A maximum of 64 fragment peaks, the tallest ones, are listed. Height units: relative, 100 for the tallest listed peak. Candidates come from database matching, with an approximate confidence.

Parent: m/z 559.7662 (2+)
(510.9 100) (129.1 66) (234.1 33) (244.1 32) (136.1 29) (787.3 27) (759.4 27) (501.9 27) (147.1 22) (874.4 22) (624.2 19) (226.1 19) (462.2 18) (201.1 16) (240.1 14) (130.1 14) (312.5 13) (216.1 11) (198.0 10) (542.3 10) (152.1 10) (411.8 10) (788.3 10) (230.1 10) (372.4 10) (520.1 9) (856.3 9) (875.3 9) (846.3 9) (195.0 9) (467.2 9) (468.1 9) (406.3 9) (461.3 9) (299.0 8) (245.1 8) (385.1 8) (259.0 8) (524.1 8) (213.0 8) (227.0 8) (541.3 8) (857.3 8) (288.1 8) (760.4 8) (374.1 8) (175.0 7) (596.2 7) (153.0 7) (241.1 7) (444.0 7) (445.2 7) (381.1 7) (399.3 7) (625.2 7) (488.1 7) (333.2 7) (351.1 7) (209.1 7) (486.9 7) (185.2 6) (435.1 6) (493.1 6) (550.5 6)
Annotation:
ion	m/z
y1	147.1
y2	234.1
y6	596.2
y1-H2O	129.1
y2-H2O	216.1
b2-H3PO4	198.0
b7-H3PO4	624.2
b8-H3PO4	787.3
b9-H3PO4	874.4
a3	381.1
prec-H3PO4²⁺	510.9
immonium Y	136.1
b7-H3PO4 13C	625.2
b8-H3PO4 13C	788.3
b9-H3PO4 13C	875.3
Candidate: KS[Phospho]LNAGAYSK, 99%
Molecular formula: C45H76N13O18P; Calculated mass: 1117.5169 Da; Mass error: +0.9 ppm; Share of listed intensity explained: 43%; Bond coverage: 3 of 9; Species: Mus musculus; Neutral mass: 1117.518 Da; Stretches of unproven order: K1-N4, A5-Y8

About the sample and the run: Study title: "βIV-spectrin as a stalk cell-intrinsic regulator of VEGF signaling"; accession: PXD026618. The sample was prepared from Mus musculus. Recorded for this sample: material: endothelial cells; extract: phosphopeptide enrichment, TiO2. Which instrument? Orbitrap Fusion Lumos. Expect fragment mass errors of up to 0.5 m/z.